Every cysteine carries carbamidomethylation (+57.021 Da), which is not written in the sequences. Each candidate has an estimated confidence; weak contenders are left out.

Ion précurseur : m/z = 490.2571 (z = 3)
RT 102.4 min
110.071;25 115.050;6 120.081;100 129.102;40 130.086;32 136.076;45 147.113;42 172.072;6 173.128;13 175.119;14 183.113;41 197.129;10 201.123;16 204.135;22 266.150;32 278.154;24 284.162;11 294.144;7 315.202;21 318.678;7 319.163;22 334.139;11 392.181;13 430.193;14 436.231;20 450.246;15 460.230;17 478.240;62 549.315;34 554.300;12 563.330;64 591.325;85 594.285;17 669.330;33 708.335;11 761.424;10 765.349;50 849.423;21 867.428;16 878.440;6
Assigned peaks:
m/z 147.113: y1 +K
m/z 204.135: y2 +G
m/z 319.163: y3 +D
m/z 594.285: y5 +FQ
m/z 708.335: y6 +N
m/z 765.349: y7 +G
m/z 878.440: y8 +L
m/z 478.240: b4
m/z 591.325: b5 +I
m/z 761.424: b7 +LG
m/z 129.102: y1-18
m/z 130.086: y1-17
m/z 430.193: y4-17
m/z 460.230: b4-18
m/z 450.246: a4
m/z 563.330: a5
m/z 172.072: internal GN
m/z 173.128: internal SI-28
m/z 183.113: internal SI-18
m/z 201.123: internal SI
m/z 120.081: immonium F
Ranking:
  RSFSILGNFQDGK | 99%
Formula: C65H101N19O20
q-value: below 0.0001
Species: Mus musculus
Measured neutral mass: 1467.749 Da

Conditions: Source organism: Mus musculus. The sample: material: inferior vena cava tissue; time: postoperative day 7. For digestion, trypsin was used. These spectra were measured on Q Exactive HF.